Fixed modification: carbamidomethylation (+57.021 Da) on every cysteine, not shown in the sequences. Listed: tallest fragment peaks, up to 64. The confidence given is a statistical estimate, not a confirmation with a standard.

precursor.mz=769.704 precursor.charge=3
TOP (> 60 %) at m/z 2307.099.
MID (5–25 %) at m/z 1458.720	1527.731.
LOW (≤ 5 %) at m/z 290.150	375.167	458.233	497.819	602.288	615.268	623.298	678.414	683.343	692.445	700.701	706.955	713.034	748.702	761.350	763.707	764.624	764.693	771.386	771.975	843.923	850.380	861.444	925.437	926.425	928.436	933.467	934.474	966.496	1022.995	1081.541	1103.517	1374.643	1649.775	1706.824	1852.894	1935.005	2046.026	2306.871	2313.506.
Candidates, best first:
* KQQCLQFFYK(hib)M(ox)TGSPADR	very low
Matched peaks: 2307.099 [parent] | 1374.643 [y11] | 458.233 [y4] | 763.707 [parent-H2O(3+)] | 925.437 [b14(2+)] | 761.350 [y12(2+)] | 1649.775 [y13] | 933.467 [b7] | 602.288 [y6] | 290.150 [y2] | 850.380 [y8]

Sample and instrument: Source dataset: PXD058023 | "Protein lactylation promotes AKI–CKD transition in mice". Source organism: Mus musculus. Experimental condition: material: kidney. The protease used was trypsin. Measurements were performed with timsTOF Pro as the instrument. Fragment peaks have been charge-reduced to 1+ wherever their charge could be determined.